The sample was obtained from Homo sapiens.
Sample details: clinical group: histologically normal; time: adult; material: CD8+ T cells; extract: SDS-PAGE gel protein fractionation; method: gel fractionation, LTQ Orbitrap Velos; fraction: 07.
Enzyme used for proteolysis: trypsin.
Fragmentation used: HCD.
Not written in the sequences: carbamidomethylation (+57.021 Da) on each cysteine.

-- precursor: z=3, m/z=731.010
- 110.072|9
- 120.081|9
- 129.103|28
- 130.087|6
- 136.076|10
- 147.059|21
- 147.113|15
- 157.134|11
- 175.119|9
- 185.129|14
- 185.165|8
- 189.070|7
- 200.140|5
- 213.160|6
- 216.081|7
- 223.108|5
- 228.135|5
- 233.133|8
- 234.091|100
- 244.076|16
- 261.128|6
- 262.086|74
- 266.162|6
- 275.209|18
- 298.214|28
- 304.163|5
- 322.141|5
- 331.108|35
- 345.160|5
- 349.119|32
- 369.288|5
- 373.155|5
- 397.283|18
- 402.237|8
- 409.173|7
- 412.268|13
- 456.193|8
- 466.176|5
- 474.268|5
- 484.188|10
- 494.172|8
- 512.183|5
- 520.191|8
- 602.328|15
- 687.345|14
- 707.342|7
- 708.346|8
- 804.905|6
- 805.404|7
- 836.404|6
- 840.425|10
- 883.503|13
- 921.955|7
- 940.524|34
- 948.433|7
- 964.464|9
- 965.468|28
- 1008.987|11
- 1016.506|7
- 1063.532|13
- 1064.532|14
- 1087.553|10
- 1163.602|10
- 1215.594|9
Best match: [Carbamyl]-MSSYAFFVQTCREEHKK (firm, 99%)
Molecular formula: C95H143N27O29S2
Calculated mass: 2189.9986 Da
Share of listed intensity explained: 59%
Precursor neutral mass: 2190.008 Da
Stretches of unproven order: F6-V8, Q9-E14
Fragment assignments:
147.113 → y1
275.209 → y2
412.268 → y3
1215.594 → y9
804.905 → y12 2+
840.425 → y13 2+
921.955 → y14 2+
965.468 → y15 2+
1008.987 → y16 2+
262.086 → b2
349.119 → b3
512.183 → b4
129.103 → y1-H2O
130.087 → y1-NH3
244.076 → b2-H2O
331.108 → b3-H2O
494.172 → b4-H2O
147.059 → a1
234.091 → a2
484.188 → a4
200.140 → internal VQ-CO
228.135 → internal VQ
266.162 → internal HK
322.141 → internal SYA
409.173 → internal SSYA
110.072 → imm. H
120.081 → imm. F
136.076 → imm. Y
805.404 → y12 2+ isotope